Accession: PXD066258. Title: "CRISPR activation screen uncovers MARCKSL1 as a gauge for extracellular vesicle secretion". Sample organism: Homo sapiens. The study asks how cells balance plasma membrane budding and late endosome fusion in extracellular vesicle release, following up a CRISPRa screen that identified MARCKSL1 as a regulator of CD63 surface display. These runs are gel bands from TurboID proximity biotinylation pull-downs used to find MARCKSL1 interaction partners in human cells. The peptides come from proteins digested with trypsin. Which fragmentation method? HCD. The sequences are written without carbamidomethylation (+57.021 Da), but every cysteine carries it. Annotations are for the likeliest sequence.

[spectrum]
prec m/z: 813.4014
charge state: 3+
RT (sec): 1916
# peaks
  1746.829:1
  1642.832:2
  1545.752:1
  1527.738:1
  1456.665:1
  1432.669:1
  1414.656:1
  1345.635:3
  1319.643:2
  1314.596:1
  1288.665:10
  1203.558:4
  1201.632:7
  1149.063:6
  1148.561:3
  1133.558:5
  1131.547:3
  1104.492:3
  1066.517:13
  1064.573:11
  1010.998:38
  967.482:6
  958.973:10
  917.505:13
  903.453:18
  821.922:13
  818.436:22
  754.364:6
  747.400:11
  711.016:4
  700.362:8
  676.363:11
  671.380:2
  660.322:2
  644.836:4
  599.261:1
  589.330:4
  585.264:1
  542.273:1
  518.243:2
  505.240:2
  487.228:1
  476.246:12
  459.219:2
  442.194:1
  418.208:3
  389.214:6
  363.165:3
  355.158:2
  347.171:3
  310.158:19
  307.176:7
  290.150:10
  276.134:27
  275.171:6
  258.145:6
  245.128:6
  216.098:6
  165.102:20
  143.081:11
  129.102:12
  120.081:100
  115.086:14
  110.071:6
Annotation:
- H immonium, 110.07
- a2, 115.09
- F immonium, 120.08
- y1-H2O, 129.10
- b2, 143.08
- int(QS), 216.10
- y2-NH3, 258.15
- y2, 275.17
- int(FQ), 276.13
- b3, 290.15
- int(AFQ), 347.17
- int(FQS), 363.17
- y3, 389.21
- b4, 418.21
- y4-NH3, 459.22
- y4, 476.25
- b5-H2O, 487.23
- b5, 505.24
- int(YK(bio)), 518.24
- y5, 589.33
- y12 2+, 644.84
- y6, 676.36
- y7, 747.40
- y8, 818.44
- y13 2+, 821.92
- y14 2+, 903.45
- y9, 917.51
- y15-NH3 2+, 958.97
- y15 2+, 967.48
- y16 2+, 1011.00
- y10, 1064.57
- y17-NH3 2+, 1066.52
- y18 2+, 1148.56
- y18 2+ isotope, 1149.06
- y11, 1201.63
- y12, 1288.67
- y13, 1642.83
Putative IDs:
- AAFQSQYK(bio)SHFVAASLSNQK | good, 90%
Modifications: biotinylation on K8 | Monoisotopic mass: 2437.1849 Da | Explained intensity: 80% | Cleavages seen: 17 of 19 | Residues the ladder does not order: Q19-K20